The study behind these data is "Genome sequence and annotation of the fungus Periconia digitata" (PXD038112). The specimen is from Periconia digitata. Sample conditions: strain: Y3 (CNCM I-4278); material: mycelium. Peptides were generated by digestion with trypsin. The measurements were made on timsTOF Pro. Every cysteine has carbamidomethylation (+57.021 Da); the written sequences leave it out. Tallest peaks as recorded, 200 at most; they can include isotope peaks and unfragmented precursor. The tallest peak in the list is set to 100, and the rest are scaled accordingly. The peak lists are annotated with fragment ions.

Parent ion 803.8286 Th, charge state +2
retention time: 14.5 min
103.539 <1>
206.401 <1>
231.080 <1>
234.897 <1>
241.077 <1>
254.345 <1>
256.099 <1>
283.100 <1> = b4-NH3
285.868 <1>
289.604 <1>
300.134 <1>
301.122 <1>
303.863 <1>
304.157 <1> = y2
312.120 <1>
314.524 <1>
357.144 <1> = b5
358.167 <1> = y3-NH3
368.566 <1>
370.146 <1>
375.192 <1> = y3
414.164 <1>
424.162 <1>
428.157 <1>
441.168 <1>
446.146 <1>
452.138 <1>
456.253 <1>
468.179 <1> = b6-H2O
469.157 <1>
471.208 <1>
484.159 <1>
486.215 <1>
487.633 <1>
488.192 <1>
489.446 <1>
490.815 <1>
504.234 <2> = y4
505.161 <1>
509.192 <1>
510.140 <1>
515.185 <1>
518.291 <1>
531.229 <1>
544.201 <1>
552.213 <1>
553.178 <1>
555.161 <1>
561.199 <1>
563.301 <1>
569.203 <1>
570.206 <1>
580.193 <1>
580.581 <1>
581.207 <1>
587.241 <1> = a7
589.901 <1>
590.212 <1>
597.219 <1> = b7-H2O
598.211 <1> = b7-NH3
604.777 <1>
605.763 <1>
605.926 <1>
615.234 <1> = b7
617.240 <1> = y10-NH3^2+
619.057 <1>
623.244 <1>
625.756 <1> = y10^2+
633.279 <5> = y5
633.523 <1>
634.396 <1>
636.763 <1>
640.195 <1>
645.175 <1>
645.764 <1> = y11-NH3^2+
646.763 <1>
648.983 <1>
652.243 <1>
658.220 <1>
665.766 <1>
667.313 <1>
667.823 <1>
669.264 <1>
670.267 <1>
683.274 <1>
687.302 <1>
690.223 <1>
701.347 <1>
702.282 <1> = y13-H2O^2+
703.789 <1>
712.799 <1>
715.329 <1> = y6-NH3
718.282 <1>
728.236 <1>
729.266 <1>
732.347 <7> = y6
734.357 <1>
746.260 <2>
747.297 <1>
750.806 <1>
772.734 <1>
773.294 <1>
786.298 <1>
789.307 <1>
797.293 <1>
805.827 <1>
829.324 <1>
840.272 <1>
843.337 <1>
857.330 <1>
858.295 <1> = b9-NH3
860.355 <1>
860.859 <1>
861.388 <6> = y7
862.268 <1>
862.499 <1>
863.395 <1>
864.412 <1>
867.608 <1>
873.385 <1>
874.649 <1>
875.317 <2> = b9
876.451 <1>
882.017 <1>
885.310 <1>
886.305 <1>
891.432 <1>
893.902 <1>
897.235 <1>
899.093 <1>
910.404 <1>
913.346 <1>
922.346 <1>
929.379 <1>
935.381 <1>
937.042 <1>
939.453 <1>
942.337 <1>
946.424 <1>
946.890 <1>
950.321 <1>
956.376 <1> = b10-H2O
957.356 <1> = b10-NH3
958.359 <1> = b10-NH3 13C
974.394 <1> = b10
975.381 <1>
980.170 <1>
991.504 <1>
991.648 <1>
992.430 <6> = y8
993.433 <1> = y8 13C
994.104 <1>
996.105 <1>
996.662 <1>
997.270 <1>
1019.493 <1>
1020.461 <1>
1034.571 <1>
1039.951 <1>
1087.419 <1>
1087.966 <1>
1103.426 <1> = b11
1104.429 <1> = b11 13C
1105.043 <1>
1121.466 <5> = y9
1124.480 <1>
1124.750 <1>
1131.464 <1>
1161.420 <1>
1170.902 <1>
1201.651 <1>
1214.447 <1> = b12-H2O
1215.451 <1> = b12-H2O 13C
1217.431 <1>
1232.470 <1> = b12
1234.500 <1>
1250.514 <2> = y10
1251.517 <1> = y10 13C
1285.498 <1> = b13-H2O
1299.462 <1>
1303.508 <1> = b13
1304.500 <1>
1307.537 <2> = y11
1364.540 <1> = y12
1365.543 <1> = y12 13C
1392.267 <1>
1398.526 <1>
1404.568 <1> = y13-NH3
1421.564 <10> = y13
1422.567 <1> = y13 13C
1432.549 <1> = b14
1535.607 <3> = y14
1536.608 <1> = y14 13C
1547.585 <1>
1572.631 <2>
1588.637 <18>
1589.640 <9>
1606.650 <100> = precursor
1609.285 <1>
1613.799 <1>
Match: ANGGGEEMEVEEAER
Certainty: 0.99
Chemical formula: C62H99N19O29S | Theoretical neutral mass: 1605.6577 Da | Precursor error: -9.4 ppm | Explained intensity: 73% | Backbone bonds with an ion: 14 of 14 | Protein match: SAM-dependent MTase RsmB/NOP-type domain-containing protein (PDIGIT_LOCUS3881, A0A9W4U7G8) | Organism: Periconia digitata